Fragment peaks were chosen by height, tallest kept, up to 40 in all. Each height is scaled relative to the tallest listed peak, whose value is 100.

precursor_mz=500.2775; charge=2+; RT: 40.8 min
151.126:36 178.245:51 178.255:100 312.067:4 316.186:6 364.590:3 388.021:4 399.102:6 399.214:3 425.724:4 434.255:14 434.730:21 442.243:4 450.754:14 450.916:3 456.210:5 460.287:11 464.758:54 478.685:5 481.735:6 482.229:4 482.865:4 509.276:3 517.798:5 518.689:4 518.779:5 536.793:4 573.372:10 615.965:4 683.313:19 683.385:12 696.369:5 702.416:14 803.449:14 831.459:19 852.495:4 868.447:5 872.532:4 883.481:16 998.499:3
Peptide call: APEELRTAL, probability 99%
Modifications: none
Chemical formula: C43H74N12O15
Calculated mass: 998.5397 Da
Bonds covered: 8 of 8
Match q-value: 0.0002
Protein: Methylthioribose-1-phosphate isomerase (MRI1, Q9BV20)
Location: 345-353
Taxon: Homo sapiens
Observed mass: 998.540 Da
Fragment annotation: [(460.29, "y4"), (573.37, "y5"), (702.42, "y6"), (831.46, "y7"), (464.76, "y8^2"), (696.37, "b6"), (399.21, "b7^2"), (868.45, "b8"), (434.73, "b8^2"), (425.72, "b8-H2O^2")]

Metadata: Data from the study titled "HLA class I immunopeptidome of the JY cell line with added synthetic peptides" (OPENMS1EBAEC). Organism(s): Homo sapiens. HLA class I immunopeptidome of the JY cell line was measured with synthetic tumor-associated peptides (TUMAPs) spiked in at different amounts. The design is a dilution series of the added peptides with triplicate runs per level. The sample: strain: JY cell line. The peptides were not produced by a protease digestion step. MS/MS fragmentation: CID.